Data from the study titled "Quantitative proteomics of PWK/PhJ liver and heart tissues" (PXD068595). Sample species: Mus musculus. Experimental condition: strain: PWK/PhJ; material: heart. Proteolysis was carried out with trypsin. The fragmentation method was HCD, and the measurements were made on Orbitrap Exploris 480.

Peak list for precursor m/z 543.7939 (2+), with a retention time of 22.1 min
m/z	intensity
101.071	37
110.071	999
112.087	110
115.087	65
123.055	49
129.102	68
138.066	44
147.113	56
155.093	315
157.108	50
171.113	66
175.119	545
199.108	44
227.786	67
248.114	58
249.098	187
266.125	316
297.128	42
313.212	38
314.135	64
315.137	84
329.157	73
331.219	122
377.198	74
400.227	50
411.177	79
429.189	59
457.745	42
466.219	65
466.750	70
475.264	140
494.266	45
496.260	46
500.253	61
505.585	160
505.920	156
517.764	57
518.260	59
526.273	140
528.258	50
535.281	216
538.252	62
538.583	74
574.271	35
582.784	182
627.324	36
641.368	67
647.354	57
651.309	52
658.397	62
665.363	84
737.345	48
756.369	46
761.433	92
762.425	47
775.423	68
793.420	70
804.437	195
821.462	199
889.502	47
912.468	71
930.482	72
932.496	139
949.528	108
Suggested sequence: HQYVVERR
P(correct): 99%
Also possible: none in contention
Modifications: none
Formula: C47H75N17O13
Monoisotopic mass: 1085.5730 Da
Mass error: +0.2 ppm
Matched intensity: 57%
Bonds covered: 7 of 7
From protein: Titin (Ttn, A2ASS6)
Residues: 3200-3207
Precursor neutral mass: 1085.573 Da
Stretches of unproven order: none
What each peak is: 175.119 y1 | 331.219 y2 | 658.397 y5 | 821.462 y6 | 949.528 y7 | 475.264 y7(2+) | 266.125 b2 | 429.189 b3 | 528.258 b4 | 627.324 b5 | 756.369 b6 | 912.468 b7 | 157.108 y1-H2O | 313.212 y2-H2O | 641.368 y5-NH3 | 804.437 y6-NH3 | 932.496 y7-NH3 | 466.750 y7-NH3(2+) | 248.114 b2-H2O | 249.098 b2-NH3 | 411.177 b3-H2O | 535.281 precursor-NH3(2+) | 101.071 Imm-Q | 110.071 Imm-H | 112.087 Imm-R-NH3